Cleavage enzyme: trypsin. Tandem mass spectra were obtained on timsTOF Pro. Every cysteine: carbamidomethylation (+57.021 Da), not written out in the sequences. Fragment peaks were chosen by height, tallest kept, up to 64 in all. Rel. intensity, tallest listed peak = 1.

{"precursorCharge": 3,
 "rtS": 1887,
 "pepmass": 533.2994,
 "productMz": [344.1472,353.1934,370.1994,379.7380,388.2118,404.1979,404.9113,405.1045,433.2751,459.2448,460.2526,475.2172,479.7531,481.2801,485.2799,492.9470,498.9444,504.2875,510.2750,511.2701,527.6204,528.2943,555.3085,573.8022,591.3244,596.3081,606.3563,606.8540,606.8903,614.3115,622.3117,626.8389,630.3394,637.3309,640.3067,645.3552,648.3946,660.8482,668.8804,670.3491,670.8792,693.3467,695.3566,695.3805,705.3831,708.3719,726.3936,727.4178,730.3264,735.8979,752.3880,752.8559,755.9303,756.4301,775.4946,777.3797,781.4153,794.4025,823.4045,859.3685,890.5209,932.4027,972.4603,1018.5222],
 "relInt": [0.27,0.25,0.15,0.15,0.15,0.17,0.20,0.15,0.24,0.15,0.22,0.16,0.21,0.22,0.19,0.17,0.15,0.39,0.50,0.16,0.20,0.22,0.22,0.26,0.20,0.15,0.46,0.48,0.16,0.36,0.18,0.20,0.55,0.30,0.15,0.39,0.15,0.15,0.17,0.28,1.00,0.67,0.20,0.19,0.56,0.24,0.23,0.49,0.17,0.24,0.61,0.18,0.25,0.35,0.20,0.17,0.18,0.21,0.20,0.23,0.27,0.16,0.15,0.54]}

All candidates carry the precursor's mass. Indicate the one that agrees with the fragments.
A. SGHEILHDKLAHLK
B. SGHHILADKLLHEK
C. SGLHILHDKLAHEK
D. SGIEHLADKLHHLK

D (SGIEHLADKLHHLK). b and y ions matched in the spectrum: 5 for A, 4 for B, 4 for C and 11 for D.

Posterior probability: 0.99
Peak identities: 379.7380 is y6-NH3^2, 388.2118 is LHH internal, 481.2801 is y8^2, 485.2799 is y12^3, 504.2875 is y13^3, 527.6204 is precursor-NH3^3, 606.3563 is y10^2, 606.8540 is y10^2 M+1, 637.3309 is b6, 660.8482 is b12-H2O^2, 670.8792 is y11^2, 708.3719 is b7, 726.3936 is b13^2, 727.4178 is y12^2, 755.9303 is y13^2, 756.4301 is y13^2 M+1, 775.4946 is y6, 823.4045 is b8, 890.5209 is y7